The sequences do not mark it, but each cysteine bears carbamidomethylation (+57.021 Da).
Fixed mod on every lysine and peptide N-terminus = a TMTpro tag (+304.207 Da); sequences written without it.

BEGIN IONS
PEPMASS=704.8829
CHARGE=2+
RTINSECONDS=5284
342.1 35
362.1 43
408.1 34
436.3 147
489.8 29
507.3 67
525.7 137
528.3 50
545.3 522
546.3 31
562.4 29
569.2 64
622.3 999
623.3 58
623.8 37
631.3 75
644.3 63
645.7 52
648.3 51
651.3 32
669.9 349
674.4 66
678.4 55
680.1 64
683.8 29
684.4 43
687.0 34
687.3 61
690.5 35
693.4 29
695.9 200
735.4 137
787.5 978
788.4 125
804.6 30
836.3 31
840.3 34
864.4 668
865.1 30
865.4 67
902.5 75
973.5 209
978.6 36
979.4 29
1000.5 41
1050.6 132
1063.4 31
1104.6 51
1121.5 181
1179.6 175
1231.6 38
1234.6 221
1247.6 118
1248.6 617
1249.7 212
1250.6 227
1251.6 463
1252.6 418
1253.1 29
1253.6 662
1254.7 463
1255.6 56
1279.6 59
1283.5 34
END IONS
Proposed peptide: MADIEWALR [firm]
Mods: only the fixed ones
Calculated mass: 1407.7505 Da
Precursor error: +0.5 ppm
Explained intensity: 48%
Backbone bonds with an ion: 8 of 8
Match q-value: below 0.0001
Protein match: Putative SimX4-like protein (KY5_6983, A0A291QJW6)
Protein positions: 48-56
Measured neutral mass: 1407.751 Da
Order not fixed by the main ion series: none
Identified fragments: {"342.1": "y_3-NH3", "436.3": "b_1", "507.3": "b_2", "528.3": "y_4-NH3", "545.3": "y_4", "546.3": "y_4 iso1", "622.3": "b_3", "623.3": "b_3 iso1", "674.4": "y_5", "695.9": "p-H2O++", "735.4": "b_4", "787.5": "y_6", "788.4": "y_6 iso1", "864.4": "b_5", "902.5": "y_7", "973.5": "y_8", "1050.6": "b_6", "1121.5": "b_7", "1234.6": "b_8"}

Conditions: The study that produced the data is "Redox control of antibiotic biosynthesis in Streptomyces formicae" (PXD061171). Species: Streptomyces formicae. Conditions of this sample: material: whole-cell biomass; medium: SFM agar; time: 5 days growth. Peptides were generated by digestion with trypsin. Note that the data were acquired on Orbitrap Eclipse with CID fragmentation. MS2 resolution: low (0.5 m/z tolerance).